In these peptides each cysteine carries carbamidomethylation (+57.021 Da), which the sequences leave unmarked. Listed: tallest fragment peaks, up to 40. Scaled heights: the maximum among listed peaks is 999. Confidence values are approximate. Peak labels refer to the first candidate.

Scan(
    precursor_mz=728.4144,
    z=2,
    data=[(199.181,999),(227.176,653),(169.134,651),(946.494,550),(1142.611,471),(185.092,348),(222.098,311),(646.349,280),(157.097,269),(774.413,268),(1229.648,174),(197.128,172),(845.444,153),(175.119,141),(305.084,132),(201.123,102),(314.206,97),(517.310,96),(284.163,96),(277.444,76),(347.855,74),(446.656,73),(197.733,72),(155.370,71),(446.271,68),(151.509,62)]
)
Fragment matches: 175.119 y1 | 446.271 y4 | 517.310 y5 | 646.349 y6 | 774.413 y7 | 845.444 y8 | 946.494 y9 | 1142.611 y11 | 1229.648 y12 | 227.176 b2 | 314.206 b3 | 199.181 a2 | 157.097 int(SP-CO) | 169.134 int(PV-CO) | 185.092 int(SP) | 197.128 int(PV) | 201.123 int(LS) | 284.163 int(SPV)
What it could be:
1) ILSPVTAQEAGTIR | near certain, 99%
Calculated monoisotopic mass: 1454.8093 Da
Mass error: +3.4 ppm

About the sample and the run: Source organism: Sordaria macrospora. Sample conditions: material: mycelium, biotin affinity-enriched proteins; medium: Biomalt maize medium. Digestion of the proteins employed trypsin. The spectra were recorded on Q Exactive HF. Where isotope peaks gave a fragment's charge, it was converted to its singly charged m/z.